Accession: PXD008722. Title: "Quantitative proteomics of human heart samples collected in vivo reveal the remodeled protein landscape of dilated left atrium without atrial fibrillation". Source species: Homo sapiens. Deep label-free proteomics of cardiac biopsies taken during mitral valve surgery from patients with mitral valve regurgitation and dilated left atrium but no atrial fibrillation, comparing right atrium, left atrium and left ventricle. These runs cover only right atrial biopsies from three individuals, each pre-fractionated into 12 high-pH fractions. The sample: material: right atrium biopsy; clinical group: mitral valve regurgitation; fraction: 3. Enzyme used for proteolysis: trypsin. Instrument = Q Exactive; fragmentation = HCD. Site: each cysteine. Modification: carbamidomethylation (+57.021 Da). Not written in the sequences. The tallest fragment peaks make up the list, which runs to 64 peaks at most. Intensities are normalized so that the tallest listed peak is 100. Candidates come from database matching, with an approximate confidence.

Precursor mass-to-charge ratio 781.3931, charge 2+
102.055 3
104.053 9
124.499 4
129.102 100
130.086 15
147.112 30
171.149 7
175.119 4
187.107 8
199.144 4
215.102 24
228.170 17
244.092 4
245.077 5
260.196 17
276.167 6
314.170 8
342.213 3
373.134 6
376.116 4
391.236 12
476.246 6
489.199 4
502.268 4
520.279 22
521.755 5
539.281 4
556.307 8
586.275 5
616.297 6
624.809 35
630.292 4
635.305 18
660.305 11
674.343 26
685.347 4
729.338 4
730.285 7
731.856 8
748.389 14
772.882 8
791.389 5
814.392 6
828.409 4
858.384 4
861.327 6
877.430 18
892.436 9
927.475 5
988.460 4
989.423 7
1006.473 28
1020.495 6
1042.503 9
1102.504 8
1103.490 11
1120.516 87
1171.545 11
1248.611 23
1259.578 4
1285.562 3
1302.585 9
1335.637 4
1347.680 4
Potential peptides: {"VN(+0.98)VKNEEIDEMIK": "near certain"}
Modifications: deamidation on N2
Calculated mass: 1560.7705 Da
Explained intensity: 86%
Backbone bonds with an ion: 12 of 12
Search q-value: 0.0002
Protein: Myosin regulatory light chain 2, ventricular/cardiac muscle isoform (MYL2, P10916)
Position in protein: 59-71
Protein's organism: Homo sapiens
Precursor neutral mass: 1560.772 Da
Assigned peaks: 147.112 [y1 +K]; 260.196 [y2 +I]; 391.236 [y3 +M]; 520.279 [y4 +E]; 635.305 [y5 +D]; 748.389 [y6 +I]; 877.430 [y7 +E]; 1006.473 [y8 +E]; 1120.516 [y9 +N]; 1248.611 [y10 +K]; 624.809 [y10++]; 1347.680 [y11 +V]; 674.343 [y11++]; 731.856 [y12++ +N(+0.98)]; 215.102 [b2 +VN(+0.98)]; 314.170 [b3 +V]; 556.307 [b5 +KN]; 685.347 [b6 +E]; 814.392 [b7 +E]; 927.475 [b8 +I]; 1042.503 [b9 +D]; 521.755 [b9++]; 1171.545 [b10 +E]; 586.275 [b10++]; 1302.585 [b11 +M]; 129.102 [y1-H2O]; 130.086 [y1-NH3]; 502.268 [y4-H2O]; 988.460 [y8-H2O]; 1102.504 [y9-H2O]; 1103.490 [y9-NH3]; 616.297 [y10-NH3++]; 539.281 [b5-NH3]; 1285.562 [b11-NH3]; 187.107 [a2]; 772.882 [prec-NH3++]; 228.170 [int(VK)]; 244.092 [int(NE)]; 245.077 [int(DE)]; 342.213 [int(VKN)]; 373.134 [int(NEE)]; 376.116 [int(DEM)]; 489.199 [int(IDEM)]; 102.055 [immonium E]; 104.053 [immonium M]